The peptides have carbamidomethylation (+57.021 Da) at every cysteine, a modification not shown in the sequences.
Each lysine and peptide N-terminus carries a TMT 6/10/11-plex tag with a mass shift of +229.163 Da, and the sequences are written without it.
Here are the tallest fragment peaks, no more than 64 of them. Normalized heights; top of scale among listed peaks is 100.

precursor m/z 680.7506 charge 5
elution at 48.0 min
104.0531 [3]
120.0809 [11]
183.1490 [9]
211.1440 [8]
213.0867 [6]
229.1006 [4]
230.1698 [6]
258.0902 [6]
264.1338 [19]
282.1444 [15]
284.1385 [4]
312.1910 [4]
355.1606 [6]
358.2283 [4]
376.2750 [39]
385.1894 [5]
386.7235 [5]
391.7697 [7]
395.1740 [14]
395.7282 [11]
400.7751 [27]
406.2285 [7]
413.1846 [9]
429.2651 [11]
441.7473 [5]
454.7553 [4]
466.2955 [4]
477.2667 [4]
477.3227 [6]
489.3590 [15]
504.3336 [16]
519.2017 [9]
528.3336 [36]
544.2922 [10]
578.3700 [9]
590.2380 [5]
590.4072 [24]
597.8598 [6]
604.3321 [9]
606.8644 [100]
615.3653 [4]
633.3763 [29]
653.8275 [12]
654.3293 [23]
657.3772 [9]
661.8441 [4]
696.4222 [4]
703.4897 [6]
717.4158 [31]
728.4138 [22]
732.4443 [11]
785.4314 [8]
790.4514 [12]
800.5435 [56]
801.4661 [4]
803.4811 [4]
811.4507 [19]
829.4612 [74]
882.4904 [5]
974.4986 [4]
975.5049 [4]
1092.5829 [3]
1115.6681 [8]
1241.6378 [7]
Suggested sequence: QAVPAGEAANDLETPMISPWSTNPDTTK, probability 0.90
Molecular formula: C142[13C]8H237N35[15N]2O50S
Theoretical neutral mass: 3398.7070 Da
Precursor mass error: +2.8 ppm
Intensity explained: 18%
Cleavages seen: 9 of 27
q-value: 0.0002
Source protein: ABC transporter substrate-binding protein (DQK91_13695, A0A6P1ZF97)
Order taken from the database: P4-A5, G6-E7, A8-N23, P24-D25
Peak annotations: 104.0531 is immonium M, 230.1698 is whole tag, 358.2283 is b1, 376.2750 is y1, 386.7235 is y5-H2O++, 395.7282 is y5++, 429.2651 is b2, 477.3227 is y2, 528.3336 is b3, 578.3700 is y3, 696.4222 is b5, 790.4514 is y5, 882.4904 is b7
Likely also present: QADLATPPSMPLTLK, charge 3, m/z 681.06; its peaks: 489.3590 is y2, 544.2922 is b3, 590.4072 is y3, 657.3772 is b4, 703.4897 is y4, 728.4138 is b5, 800.5435 is y5, 829.4612 is b6, 1115.6681 is y8, 1241.6378 is b10

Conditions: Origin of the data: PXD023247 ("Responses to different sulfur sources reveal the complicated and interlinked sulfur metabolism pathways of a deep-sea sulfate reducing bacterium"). Source organism: Oceanidesulfovibrio marinus. Experimental condition: run type: fraction series; strain: CS1; material: cells. Proteins were cut into peptides with trypsin. The mass spectrometer used was Q Exactive Plus, with HCD as the fragmentation method.